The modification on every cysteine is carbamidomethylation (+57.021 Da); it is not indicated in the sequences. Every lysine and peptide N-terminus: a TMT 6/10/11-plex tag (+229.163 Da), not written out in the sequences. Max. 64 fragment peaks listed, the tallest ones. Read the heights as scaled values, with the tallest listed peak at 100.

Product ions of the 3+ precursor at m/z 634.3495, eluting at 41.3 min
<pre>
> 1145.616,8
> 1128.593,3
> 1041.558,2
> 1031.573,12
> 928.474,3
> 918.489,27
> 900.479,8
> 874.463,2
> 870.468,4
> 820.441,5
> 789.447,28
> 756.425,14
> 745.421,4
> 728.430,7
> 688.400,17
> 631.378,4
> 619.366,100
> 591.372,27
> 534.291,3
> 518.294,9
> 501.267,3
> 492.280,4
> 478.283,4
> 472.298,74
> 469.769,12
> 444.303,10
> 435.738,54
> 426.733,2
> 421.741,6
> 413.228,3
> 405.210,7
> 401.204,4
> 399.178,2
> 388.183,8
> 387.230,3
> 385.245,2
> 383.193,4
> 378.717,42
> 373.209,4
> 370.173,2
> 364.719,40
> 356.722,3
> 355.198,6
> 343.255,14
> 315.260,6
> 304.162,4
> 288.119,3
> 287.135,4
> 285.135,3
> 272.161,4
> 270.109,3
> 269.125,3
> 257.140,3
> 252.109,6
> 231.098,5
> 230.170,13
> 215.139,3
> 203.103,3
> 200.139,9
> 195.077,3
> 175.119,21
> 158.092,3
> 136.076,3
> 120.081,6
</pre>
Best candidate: LEFHNIETGIITER
Match confidence: very strong
Calculated mass: 1900.0257 Da
Intensity explained: 82%
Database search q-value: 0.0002
Order not shown by the fragments: none
Peaks accounted for:
120.08 immonium F
158.09 y1-NH3
175.12 y1
203.10 int. ET-CO
215.14 int. IT
230.17 tag ion
231.10 int. ET
252.11 int. HN
257.14 int. FH-CO
270.11 int. ETG-H2O
272.16 int. TGI
285.14 int. FH
287.14 y2-NH3
288.12 int. ETG
304.16 y2
315.26 a1
343.26 b1
378.72 b4^2
385.25 int. TGII
388.18 y3-NH3
399.18 int. FHN
401.20 int. IETG
405.21 y3
426.73 b5-H2O^2
435.74 b5^2
444.30 a2
472.30 b2
492.28 b6^2
501.27 y4-NH3
518.29 y4
591.37 a3
619.37 b3
631.38 y5
688.40 y6
728.43 a4
756.43 b4
789.45 y7
870.47 b5
900.48 y8-H2O
918.49 y8
1031.57 y9
1128.59 y10-NH3
1145.62 y10

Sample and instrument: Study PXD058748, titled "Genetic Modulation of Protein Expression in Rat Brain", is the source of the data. In terms of species, the sample is from Rattus norvegicus. Enzyme: trypsin. Mass spectrometer Orbitrap Fusion, fragmentation HCD.